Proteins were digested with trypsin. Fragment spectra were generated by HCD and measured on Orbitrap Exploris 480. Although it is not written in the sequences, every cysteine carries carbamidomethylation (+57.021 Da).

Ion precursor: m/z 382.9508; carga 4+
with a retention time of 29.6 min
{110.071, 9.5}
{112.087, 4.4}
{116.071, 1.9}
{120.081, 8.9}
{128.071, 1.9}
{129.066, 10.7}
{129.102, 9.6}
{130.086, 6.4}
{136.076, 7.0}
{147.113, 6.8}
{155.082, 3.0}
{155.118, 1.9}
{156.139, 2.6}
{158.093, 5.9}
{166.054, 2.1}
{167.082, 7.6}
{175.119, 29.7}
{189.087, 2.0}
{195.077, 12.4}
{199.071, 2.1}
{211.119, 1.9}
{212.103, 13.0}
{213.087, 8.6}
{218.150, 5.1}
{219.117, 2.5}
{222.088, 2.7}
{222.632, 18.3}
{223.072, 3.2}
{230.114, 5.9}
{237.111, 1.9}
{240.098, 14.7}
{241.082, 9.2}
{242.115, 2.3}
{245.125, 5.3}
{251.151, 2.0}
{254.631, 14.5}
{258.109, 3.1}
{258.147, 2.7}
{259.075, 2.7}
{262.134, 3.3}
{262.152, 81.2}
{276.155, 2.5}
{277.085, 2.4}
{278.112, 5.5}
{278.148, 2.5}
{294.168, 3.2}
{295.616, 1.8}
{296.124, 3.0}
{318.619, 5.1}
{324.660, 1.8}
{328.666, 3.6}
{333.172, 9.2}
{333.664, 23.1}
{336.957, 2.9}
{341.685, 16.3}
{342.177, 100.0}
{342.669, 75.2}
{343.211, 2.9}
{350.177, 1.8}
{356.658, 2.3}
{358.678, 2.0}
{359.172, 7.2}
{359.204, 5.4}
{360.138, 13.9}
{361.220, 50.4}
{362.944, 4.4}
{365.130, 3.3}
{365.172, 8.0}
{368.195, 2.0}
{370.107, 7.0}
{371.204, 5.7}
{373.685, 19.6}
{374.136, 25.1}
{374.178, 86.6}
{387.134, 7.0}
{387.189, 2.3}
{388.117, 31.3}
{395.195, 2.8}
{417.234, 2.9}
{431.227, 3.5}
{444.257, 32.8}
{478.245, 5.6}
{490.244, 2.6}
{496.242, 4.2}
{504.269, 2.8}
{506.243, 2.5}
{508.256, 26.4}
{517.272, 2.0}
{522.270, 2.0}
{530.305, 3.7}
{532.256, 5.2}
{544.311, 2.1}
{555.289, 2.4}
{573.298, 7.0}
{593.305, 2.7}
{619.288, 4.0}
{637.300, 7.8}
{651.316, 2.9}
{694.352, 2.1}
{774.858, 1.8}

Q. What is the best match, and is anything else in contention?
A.
* RHHLPGHTAYPSR | firm, 99%

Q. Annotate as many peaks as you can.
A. {"y1": 175.119, "y2": 262.152, "y3": 359.204, "y4": 522.270, "y5": 593.305, "y6": 694.352, "b2": 294.168, "b3": 431.227, "b4": 544.311, "b9++": 504.269, "y1-NH3": 158.093, "y2-NH3": 245.125, "y3-NH3": 342.177, "b2-H2O": 276.155, "imm H": 110.071, "imm R-NH3": 112.087, "imm Y": 136.076}

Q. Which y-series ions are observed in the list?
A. y1, y2, y3, y4, y5 and y6.

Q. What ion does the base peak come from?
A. Assignment for m/z 342.177: y3-NH3, i.e. the last 3 residues (PSR), charge 1+ after loss of ammonia.

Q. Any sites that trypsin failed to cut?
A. 1 missed: after R1.

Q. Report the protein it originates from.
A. Uncharacterized protein (HID58_017597, A0ABQ8DAE3, Brassica napus), residues 74 to 86 (shared; other genes: 1).